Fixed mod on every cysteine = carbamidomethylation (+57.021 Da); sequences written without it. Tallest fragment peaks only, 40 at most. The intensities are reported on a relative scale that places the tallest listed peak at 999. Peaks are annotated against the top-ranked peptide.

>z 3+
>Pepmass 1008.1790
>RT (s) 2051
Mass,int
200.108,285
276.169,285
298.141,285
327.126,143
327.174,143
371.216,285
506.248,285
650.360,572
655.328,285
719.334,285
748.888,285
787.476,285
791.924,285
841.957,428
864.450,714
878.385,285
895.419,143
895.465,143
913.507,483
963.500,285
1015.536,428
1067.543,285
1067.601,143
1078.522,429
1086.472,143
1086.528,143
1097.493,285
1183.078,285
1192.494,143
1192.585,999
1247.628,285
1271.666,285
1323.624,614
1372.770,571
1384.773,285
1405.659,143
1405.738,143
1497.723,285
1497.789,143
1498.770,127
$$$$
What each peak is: y2+ +TR at 276.169 | y6+ at 650.360 | y8+ +DV at 864.450 | y9+ +V at 963.500 | y10+ +D at 1078.522 | y11+ +N at 1192.585 | y12+ +M at 1323.624 | b9+ at 913.507 | b12+ +PFN at 1271.666 | b13+ +I at 1384.773 | y13-NH3+ at 1405.659 | b14-NH3++ at 748.888 | b15-H2O++ at 791.924 | b16-NH3++ at 841.957
Proposed peptide: KVLSANTQAPFNIESVMNDVDVSSSLTR - probable, 90%
Mods: none
Calculated monoisotopic mass: 3021.5077 Da
Mass error: +2.5 ppm
Share of listed intensity explained: 49%
Bonds covered: 10 of 27
Residues the ladder does not order: K1-A9, P10-N12, E14-V16, D21-V22, S23-L26, T27-R28

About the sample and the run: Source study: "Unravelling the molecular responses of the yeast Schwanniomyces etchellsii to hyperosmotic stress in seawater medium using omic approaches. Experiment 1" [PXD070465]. Sample conditions: organism: Schwanniomyces etchellsii; strain: CECT 11406; material: yeast cells. The peptides result from digestion with trypsin. Instrument of acquisition: TripleTOF 6600+.